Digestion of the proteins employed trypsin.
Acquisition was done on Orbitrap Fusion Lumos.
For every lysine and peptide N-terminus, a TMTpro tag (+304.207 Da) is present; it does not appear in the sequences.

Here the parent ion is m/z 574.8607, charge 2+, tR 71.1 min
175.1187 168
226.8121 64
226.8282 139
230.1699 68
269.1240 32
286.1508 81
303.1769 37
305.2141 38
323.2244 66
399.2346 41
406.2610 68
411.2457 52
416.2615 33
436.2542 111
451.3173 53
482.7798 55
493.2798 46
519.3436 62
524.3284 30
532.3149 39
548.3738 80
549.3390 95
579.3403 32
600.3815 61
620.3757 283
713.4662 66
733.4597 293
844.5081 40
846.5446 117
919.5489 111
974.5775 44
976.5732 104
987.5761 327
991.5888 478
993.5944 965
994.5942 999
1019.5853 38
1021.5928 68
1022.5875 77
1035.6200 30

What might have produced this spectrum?
MIALIQR (confident)

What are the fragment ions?
733.4597	b4
620.3757	b3
175.1187	y1
846.5446	b5
436.2542	b1
549.3390	b2
286.1508	y2-NH3
713.4662	y6
600.3815	y5
399.2346	y3-NH3
305.2141	intact tag
303.1769	y2
416.2615	y3

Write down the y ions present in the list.
y1, y2, y3, y5 and y6.

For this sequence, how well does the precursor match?
Theory gives m/z 574.8609; the error is then -0.3 ppm.

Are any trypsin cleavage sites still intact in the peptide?
No missed sites.